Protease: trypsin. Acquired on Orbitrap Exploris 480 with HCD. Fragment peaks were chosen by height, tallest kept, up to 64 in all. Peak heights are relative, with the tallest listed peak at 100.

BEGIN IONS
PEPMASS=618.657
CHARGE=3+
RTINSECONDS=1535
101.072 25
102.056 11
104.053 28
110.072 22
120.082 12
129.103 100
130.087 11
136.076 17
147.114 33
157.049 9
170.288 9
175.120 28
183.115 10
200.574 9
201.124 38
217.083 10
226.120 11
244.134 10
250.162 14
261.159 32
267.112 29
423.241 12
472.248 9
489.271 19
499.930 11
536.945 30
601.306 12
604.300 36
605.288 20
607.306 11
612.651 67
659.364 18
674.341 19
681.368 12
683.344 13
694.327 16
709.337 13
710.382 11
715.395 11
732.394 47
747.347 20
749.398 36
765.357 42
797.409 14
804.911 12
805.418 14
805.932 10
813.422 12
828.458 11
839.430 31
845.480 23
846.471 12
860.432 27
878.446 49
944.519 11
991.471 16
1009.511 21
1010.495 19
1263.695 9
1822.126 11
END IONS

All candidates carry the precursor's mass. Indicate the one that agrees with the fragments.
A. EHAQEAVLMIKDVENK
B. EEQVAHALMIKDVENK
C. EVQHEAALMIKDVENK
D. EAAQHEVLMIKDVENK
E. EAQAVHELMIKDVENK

Answer: C (EVQHEAALMIKDVENK).

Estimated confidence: near certain, 99%
Fragment assignments:
m/z 101.07: imm Q
m/z 102.06: a1
m/z 104.05: imm M
m/z 110.07: imm H
m/z 129.10: y1-H2O
m/z 130.09: y1-NH3
m/z 147.11: y1
m/z 201.12: a2
m/z 244.13: y2-NH3
m/z 261.16: y2
m/z 267.11: int HE
m/z 423.24: y7++
m/z 472.25: y4-NH3
m/z 489.27: y4
m/z 499.93: y13+++
m/z 604.30: y5
m/z 612.65: precursor-H2O+++
m/z 674.34: b12-H2O++
m/z 683.34: b12++
m/z 694.33: b6
m/z 732.39: y6
m/z 747.35: b7-H2O
m/z 749.40: y13++
m/z 765.36: b7
m/z 797.41: b14++
m/z 804.91: y14-NH3++
m/z 805.42: y14-NH3++ isotope
m/z 813.42: y14++
m/z 828.46: y7-NH3
m/z 845.48: y7
m/z 860.43: b8-H2O
m/z 878.45: b8
m/z 991.47: b9-H2O